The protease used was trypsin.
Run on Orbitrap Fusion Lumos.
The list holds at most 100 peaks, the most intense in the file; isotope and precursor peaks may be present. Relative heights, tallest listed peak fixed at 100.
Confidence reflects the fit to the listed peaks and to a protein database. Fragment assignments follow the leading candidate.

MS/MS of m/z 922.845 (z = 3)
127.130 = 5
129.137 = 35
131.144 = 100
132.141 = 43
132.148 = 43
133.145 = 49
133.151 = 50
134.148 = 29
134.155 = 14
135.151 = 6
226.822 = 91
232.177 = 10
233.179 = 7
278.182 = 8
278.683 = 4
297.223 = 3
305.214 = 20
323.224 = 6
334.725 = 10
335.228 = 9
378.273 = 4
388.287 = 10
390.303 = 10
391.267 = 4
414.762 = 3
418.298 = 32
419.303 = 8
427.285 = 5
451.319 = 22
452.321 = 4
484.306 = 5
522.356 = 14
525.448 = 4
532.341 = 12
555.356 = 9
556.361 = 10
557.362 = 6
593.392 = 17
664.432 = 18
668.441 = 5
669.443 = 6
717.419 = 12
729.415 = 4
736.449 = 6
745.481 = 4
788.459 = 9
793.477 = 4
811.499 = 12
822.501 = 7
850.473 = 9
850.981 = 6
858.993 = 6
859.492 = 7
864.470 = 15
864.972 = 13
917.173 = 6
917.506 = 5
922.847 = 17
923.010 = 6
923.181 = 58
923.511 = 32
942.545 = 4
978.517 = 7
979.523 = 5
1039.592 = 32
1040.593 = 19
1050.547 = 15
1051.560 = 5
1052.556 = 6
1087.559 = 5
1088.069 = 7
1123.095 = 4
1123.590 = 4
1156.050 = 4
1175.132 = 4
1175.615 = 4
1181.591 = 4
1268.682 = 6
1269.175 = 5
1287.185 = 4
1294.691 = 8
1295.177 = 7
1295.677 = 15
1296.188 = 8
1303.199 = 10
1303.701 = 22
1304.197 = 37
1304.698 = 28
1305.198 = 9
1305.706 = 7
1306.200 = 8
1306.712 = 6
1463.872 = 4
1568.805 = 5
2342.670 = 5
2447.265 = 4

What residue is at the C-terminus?
Residue: lysine (K).

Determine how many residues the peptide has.
Its length is 17 residues.

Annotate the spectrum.
127.130 (tag reporter), 129.137 (tag reporter), 131.144 (tag reporter), 132.141 (tag reporter), 132.148 (tag reporter), 133.145 (tag reporter), 133.151 (tag reporter), 134.148 (tag reporter), 134.155 (tag reporter), 135.151 (tag reporter), 305.214 (tag ion), 390.303 (a1), 418.298 (b1), 419.303 (b1 13C), 451.319 (y1), 452.321 (y1 13C), 522.356 (y2), 532.341 (b2), 593.392 (y3), 664.432 (y4), 717.419 (b4), 736.449 (y8²⁺), 788.459 (b5), 793.477 (y9²⁺), 811.499 (y5), 850.473 (y10-NH3²⁺), 850.981 (y10-NH3²⁺ 13C), 858.993 (y10²⁺), 859.492 (y10²⁺ 13C), 864.470 (b10²⁺), 864.972 (b10²⁺ 13C), 917.173 (p-NH3³⁺), 917.506 (p-NH3³⁺ 13C), 922.847 (p³⁺), 942.545 (y6), 978.517 (b12²⁺), 1039.592 (y7), 1040.593 (y7 13C), 1050.547 (b7), 1087.559 (b14²⁺), 1088.069 (b14²⁺ 13C), 1123.095 (b15²⁺), 1123.590 (b15²⁺ 13C), 1175.132 (y16²⁺), 1181.591 (b8)

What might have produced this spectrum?
[+304.2071]-INGQAFDMNK[+304.2071]PMFAAAK[+304.2071], 0.99